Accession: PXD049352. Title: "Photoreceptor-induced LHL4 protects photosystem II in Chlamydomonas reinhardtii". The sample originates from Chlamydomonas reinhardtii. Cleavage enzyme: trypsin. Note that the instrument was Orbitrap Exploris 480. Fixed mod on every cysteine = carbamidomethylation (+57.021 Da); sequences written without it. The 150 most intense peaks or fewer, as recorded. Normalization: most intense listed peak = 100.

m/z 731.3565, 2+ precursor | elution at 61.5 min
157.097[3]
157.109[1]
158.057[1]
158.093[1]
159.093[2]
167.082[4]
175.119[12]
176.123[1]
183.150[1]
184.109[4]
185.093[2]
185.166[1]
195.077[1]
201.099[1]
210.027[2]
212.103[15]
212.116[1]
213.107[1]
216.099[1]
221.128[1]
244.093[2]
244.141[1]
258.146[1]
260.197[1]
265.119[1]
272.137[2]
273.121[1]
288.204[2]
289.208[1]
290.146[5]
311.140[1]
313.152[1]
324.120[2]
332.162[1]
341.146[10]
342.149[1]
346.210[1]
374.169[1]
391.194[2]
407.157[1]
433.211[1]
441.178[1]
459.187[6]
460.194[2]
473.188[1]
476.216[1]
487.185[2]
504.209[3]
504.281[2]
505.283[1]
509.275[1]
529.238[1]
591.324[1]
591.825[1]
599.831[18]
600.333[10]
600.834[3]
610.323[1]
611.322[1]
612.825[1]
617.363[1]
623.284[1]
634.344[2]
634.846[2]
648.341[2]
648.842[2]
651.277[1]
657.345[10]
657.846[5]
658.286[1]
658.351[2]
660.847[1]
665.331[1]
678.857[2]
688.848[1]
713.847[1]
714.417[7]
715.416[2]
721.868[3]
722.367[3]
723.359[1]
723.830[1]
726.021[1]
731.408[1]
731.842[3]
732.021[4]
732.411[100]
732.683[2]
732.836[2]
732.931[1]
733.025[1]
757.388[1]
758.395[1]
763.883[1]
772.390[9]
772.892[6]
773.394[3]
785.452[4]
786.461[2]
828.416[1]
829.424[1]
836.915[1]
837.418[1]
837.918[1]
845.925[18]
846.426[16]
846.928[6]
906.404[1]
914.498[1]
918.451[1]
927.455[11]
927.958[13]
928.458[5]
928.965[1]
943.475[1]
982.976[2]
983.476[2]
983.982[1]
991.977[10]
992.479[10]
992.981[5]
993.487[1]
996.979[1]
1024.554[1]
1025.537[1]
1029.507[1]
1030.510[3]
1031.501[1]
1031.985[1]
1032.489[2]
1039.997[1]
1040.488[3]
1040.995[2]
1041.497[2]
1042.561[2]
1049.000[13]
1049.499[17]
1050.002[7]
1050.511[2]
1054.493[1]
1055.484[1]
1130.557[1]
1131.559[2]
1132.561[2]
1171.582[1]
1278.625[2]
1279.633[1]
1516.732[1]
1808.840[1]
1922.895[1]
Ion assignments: 346.210 y3, 509.275 y4, 610.323 y5, 757.388 y6, 1029.507 y9, 1130.557 y10, 185.093 b2, 332.162 b3, 433.211 b4, 258.146 y2-NH3, 167.082 b2-H2O, 157.097 a2
First choice: SPFTSNAFTYAQK
Probability correct: 60%
Observed mass: 1460.698 Da